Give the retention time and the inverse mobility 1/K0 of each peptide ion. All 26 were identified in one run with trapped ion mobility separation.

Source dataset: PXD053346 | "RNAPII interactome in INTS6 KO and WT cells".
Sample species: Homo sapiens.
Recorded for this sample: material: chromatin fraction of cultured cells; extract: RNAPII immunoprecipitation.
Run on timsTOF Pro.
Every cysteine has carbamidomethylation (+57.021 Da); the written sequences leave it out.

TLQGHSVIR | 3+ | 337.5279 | 9.1 min | 0.665
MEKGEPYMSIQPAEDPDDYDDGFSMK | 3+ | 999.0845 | 29.1 min | 0.987
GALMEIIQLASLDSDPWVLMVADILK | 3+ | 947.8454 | 43.1 min | 1.113
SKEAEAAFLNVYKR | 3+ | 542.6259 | 19.6 min | 0.845
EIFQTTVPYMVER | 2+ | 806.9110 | 31.5 min | 1.027
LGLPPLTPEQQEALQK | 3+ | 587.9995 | 29.9 min | 0.814
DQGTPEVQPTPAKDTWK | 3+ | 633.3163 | 16.1 min | 0.860
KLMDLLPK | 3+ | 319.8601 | 25.4 min | 0.707
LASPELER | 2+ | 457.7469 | 14.4 min | 0.792
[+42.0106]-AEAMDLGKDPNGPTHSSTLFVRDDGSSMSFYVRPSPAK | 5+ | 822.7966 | 29.5 min | 1.012
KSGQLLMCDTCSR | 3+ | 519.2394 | 13.8 min | 0.779
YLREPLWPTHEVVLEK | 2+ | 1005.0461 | 26.4 min | 1.173
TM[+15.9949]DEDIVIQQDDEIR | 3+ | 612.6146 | 22.4 min | 0.863
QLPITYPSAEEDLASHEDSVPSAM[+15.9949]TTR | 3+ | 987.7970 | 27.7 min | 1.003
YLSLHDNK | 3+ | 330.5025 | 10.8 min | 0.704
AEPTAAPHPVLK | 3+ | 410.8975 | 12.6 min | 0.755
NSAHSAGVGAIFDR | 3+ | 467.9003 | 19.4 min | 0.751
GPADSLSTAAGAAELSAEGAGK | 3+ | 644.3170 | 26.6 min | 0.926
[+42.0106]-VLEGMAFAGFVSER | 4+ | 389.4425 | 16.2 min | 0.741
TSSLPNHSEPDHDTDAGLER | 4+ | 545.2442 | 11.4 min | 0.796
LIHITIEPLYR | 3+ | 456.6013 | 30.5 min | 0.794
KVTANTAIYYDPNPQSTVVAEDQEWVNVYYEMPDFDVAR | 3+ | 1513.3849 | 42.0 min | 1.243
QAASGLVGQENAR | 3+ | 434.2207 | 11.6 min | 0.770
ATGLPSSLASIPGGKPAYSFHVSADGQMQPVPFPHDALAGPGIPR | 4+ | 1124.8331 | 34.5 min | 1.165
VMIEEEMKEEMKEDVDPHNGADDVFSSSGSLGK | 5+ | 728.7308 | 29.0 min | 0.969
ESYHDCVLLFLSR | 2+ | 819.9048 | 33.9 min | 1.040